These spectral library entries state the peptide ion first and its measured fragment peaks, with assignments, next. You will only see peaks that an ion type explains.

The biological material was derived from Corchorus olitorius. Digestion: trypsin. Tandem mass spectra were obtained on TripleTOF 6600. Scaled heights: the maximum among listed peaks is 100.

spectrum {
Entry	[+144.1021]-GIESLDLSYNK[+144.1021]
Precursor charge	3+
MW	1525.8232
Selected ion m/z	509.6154
#m/z	intensità (%)	assegnazione
136.075	52	immonium Y
174.135	1	a1
202.129	11	b1
291.212	26	y1
315.212	3	b2
388.231	2	y2-NH3
405.258	49	y2
416.257	2	a3
444.264	13	b3
513.277	22	b4-H2O
531.282	7	b4
568.329	6	y3
626.367	3	b5-H2O
644.377	1	b5
655.353	12	y4
759.396	100	b6
}
How sure: confident